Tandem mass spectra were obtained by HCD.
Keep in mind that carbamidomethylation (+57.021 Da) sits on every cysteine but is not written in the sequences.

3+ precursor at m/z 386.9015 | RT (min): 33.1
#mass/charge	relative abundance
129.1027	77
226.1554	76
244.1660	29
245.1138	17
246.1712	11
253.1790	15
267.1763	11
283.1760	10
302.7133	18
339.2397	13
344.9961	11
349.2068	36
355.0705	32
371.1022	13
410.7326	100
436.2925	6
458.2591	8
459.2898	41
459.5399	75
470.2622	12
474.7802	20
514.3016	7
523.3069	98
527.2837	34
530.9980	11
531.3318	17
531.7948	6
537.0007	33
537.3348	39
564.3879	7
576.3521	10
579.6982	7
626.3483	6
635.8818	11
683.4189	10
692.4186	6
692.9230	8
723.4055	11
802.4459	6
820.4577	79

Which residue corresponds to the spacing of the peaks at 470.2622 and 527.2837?
gap=57.0215; residue=glycine (G); residue mass=57.0215

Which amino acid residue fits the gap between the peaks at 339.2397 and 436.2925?
The residue matching the gap of 97.0528 is proline (P), residue mass 97.0528.

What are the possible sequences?
LPKPPVGPKPE
Estimated confidence: 99%

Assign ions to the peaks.
  226.1554 internal PK
  245.1138 y2
  267.1763 b5^2+
  283.1760 internal GPK
  339.2397 b3
  349.2068 y10^3+
  410.7326 y8^2+
  436.2925 b4
  470.2622 y4
  474.7802 y9^2+
  514.3016 y10-H2O^2+
  523.3069 y10^2+
  527.2837 y5
  576.3521 internal PKPPVG
  626.3483 y6
  723.4055 y7
  802.4459 y8-H2O
  820.4577 y8